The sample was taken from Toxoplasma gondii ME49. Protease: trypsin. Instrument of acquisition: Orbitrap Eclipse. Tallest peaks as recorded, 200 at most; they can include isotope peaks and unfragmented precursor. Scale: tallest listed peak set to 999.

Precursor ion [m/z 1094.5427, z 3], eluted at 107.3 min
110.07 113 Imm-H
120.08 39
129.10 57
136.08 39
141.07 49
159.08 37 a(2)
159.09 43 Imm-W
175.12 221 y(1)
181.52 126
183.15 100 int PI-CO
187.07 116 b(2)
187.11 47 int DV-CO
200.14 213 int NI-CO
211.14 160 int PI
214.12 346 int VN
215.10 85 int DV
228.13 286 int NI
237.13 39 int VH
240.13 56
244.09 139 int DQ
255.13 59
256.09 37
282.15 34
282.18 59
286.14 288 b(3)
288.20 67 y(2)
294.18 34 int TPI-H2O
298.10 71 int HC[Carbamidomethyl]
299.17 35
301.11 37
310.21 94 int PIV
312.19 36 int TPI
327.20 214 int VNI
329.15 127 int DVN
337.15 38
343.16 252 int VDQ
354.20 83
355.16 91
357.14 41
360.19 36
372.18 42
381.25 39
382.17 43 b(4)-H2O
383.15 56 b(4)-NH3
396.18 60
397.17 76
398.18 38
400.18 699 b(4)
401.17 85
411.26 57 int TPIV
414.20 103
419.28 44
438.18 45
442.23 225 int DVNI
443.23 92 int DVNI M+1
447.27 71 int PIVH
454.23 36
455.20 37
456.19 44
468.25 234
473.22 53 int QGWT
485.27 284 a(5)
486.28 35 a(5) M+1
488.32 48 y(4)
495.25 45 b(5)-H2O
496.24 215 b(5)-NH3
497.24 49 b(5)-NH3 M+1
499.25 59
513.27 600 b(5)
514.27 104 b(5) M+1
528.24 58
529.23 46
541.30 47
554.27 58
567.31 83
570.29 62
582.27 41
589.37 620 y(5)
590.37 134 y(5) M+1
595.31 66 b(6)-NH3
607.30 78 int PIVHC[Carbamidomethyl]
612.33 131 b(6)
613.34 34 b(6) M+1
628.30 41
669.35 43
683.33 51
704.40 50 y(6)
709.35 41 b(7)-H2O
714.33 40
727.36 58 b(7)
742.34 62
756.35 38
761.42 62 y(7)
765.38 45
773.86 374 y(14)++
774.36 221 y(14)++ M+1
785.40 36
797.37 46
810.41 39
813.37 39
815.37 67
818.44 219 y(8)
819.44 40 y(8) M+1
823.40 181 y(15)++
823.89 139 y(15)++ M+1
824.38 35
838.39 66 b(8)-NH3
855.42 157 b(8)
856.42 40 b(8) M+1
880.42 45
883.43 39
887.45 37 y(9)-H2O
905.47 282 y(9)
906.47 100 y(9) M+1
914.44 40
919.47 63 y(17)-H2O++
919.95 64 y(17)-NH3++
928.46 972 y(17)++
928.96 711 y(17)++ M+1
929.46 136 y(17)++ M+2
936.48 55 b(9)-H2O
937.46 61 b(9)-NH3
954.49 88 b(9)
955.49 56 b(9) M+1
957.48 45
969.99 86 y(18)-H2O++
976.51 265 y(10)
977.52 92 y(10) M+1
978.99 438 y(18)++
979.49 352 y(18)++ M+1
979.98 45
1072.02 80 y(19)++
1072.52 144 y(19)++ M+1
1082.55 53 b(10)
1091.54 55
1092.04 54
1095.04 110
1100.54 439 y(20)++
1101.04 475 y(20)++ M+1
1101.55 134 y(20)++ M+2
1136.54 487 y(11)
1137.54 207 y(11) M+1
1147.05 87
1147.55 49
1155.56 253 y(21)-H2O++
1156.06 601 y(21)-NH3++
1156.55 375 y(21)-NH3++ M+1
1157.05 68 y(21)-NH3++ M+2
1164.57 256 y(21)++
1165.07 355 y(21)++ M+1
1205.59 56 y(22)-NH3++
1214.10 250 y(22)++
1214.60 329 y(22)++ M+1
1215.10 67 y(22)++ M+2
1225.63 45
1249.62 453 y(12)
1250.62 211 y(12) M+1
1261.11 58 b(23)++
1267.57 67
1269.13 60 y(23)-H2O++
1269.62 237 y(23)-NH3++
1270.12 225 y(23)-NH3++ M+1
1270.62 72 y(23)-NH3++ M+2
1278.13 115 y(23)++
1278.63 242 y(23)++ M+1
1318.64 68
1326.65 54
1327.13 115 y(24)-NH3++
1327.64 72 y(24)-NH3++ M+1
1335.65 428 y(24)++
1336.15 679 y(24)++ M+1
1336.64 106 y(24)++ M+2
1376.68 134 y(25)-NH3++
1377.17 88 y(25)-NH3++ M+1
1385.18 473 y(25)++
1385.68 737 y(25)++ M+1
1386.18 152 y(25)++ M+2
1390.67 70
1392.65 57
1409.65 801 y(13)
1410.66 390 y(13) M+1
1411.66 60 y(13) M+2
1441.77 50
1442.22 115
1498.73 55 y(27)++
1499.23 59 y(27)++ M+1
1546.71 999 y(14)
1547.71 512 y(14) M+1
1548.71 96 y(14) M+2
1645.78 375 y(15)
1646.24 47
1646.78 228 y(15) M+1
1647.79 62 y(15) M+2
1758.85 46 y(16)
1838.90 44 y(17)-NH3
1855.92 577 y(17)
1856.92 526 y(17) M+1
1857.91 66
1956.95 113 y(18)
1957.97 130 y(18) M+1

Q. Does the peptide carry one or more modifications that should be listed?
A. Yes, it carries carbamidomethylation on C18 and carbamidomethylation on C20.

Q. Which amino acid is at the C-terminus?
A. Arginine [R].

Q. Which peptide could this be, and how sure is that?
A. ADVNIVDQVQGWTPIVHC[Carbamidomethyl]LC[Carbamidomethyl]ASGGDTSILR, probability 0.99

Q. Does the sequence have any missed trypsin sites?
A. Missed cleavages: none.

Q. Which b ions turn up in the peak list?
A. b2, b3, b4, b5, b6, b7, b8, b9, b10 and b23.

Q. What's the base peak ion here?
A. The signal at m/z 1546.71 corresponds to y(14), namely the last 14 residues (HCLCASGGDTSILR), charge 1+.

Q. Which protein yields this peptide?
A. Ankyrin repeat-containing protein (TGME49_216680, S8EQB0), residues 58 to 87.